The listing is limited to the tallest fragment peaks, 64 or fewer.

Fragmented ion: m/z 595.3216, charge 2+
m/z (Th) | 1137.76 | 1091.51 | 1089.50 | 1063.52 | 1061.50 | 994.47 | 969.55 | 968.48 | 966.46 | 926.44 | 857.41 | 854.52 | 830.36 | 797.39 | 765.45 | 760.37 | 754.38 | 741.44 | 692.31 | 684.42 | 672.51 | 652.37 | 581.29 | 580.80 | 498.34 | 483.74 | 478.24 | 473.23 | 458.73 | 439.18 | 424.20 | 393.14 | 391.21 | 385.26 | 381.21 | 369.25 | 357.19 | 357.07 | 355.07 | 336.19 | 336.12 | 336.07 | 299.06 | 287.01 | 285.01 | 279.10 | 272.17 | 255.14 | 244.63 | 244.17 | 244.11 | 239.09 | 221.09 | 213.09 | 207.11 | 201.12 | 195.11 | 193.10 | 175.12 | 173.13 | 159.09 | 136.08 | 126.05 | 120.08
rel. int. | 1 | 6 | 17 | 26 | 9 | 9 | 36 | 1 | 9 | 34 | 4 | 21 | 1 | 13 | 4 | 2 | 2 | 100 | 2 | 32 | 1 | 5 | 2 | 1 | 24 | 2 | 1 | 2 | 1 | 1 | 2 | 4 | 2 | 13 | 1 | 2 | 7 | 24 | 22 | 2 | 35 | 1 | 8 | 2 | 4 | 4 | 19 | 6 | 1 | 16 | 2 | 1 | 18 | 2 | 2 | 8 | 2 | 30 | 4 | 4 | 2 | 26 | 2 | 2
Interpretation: GYDIGWIIPR (confidence 99%)
Mods: none | Monoisotopic mass: 1188.6291 Da | Cleavages seen: 8 of 9 | Measured neutral mass: 1188.629 Da | Residues the ladder does not order: G1-Y2
Fragment annotation: y(6) = 741.44 | y(8) = 969.55 | b(3) = 336.12 | y(5) = 684.42 | a(2) = 193.10 | immonium Y = 136.08 | y(4) = 498.34 | y(7) = 854.52 | y(2) = 272.17 | b(2) = 221.09 | y(3) = 385.26 | internal-IGW = 357.19 | y(2)-17 = 255.14 | y(1) = 175.12 | internal-YD = 279.10 | internal-GW = 244.11 | immonium W = 159.09

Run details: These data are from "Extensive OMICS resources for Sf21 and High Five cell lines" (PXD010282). Organisms in this study: Spodoptera frugiperda and Trichoplusia ni. The sample: strain: High Five; material: cells; extract: tryptic peptides, high pH reversed-phase prefractionated; method: MaxQuant Andromeda peak list, HCD FTMS. Cleaved with trypsin. Fragment peaks have been charge-reduced to 1+ wherever their charge could be determined.